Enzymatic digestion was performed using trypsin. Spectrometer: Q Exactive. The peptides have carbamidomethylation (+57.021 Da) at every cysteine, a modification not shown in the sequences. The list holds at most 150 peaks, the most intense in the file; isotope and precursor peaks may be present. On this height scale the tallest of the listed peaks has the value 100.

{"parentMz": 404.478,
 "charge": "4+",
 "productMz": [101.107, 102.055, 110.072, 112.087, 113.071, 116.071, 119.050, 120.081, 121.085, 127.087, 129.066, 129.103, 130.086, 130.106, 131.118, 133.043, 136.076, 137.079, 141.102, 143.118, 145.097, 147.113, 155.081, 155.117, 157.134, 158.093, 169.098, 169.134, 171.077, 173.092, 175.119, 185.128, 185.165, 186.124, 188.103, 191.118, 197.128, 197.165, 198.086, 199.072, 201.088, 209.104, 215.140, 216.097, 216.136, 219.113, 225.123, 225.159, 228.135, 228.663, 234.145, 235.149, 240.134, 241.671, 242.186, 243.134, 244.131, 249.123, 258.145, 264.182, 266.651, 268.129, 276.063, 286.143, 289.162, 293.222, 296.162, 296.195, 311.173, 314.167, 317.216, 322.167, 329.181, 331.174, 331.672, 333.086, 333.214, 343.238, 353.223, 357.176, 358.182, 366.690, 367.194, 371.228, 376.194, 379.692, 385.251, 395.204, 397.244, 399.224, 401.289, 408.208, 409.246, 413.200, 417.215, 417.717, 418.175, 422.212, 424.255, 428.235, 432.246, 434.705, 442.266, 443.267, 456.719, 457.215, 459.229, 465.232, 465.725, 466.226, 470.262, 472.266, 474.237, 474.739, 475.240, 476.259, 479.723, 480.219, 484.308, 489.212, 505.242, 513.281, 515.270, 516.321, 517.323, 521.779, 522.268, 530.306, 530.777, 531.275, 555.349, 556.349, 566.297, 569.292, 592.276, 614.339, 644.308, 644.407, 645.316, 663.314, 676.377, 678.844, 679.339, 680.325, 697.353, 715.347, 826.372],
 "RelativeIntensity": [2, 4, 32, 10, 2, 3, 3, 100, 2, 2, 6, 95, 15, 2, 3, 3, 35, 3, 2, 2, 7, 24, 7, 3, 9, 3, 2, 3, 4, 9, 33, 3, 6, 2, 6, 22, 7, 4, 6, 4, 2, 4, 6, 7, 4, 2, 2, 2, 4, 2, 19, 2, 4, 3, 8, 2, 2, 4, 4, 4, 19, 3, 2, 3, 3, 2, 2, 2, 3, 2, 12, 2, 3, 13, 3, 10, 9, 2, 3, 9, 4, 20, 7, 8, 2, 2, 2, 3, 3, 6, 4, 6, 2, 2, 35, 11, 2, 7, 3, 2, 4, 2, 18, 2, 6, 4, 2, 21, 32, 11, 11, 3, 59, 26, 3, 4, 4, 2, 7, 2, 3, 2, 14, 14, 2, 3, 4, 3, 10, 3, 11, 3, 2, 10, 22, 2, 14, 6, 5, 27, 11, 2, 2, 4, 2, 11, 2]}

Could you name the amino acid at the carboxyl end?
R = arginine.

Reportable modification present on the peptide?
The answer is no.

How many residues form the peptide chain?
14 residues in total.

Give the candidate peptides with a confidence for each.
- IKEIAINTAESNRR, 0.99

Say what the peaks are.
175.119 y1, 266.651 y4^2, 331.174 y5^2, 366.690 y6^2, 417.215 y7^2, 474.237 y8^2, 530.777 y9^2, 566.297 y10^2, 242.186 b2, 371.228 b3, 484.308 b4, 555.349 b5, 442.266 b8^2, 158.093 y1-NH3, 428.235 y3-NH3, 515.270 y4-NH3, 644.308 y5-NH3, 322.167 y5-H2O^2, 715.347 y6-NH3, 408.208 y7-H2O^2, 465.232 y8-H2O^2, 465.725 y8-NH3^2, 522.268 y9-NH3^2, 678.844 y12-NH3^2, 225.159 b2-NH3, 234.145 b4-NH3^2, 343.238 a3, 311.173 int. INT-H2O, 329.181 int. INT, 358.182 int. SNR, 101.107 immonium K, 102.055 immonium E, 112.087 immonium R-NH3, 367.194 y6^2 M+1, 417.717 y7^2 M+1, 466.226 y8-NH3^2 M+1, 474.739 y8^2 M+1, 475.240 y8^2 M+2, 531.275 y9^2 M+1, 556.349 b5 M+1, 645.316 y5-NH3 M+1

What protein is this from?
T-complex protein 1 subunit eta (NCU09700, Q7S2S6), residues 140 to 153.

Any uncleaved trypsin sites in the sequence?
2, namely after K2 and R13.